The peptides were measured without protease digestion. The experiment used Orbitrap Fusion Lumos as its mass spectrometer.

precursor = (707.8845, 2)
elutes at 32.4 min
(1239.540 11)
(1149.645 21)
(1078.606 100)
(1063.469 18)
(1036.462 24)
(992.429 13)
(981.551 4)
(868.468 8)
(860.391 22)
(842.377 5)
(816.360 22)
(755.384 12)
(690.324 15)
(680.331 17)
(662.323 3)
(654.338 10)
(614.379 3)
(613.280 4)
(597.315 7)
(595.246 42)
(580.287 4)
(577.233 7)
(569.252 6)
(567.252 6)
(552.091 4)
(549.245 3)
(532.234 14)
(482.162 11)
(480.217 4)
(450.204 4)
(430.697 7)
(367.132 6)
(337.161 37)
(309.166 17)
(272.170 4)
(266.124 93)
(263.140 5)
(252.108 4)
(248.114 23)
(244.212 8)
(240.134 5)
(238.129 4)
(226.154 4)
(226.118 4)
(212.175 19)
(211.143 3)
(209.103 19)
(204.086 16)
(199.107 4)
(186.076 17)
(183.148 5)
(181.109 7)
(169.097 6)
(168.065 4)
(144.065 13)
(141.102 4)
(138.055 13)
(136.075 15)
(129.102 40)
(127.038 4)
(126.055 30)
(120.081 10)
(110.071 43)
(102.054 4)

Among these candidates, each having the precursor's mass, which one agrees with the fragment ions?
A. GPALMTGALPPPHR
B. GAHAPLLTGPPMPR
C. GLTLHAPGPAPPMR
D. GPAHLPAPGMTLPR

Result: B, GAHAPLLTGPPMPR. b and y ions with a match: 1 for A, 10 for B, 0 for C and 2 for D.

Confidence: firm, 99%
Fragment ions:
110.07,imm. H
141.10,int(AP-CO)
169.10,int(AP)
181.11,int(AH-CO)
183.15,int(PL-CO)
209.10,int(AH)
211.14,int(PL)
238.13,a3
248.11,b3-H2O
266.12,b3
272.17,y2
309.17,a4
337.16,b4
580.29,y5-NH3
597.32,y5
654.34,y6
755.38,y7
868.47,y8
981.55,y9
1078.61,y10
1149.65,y11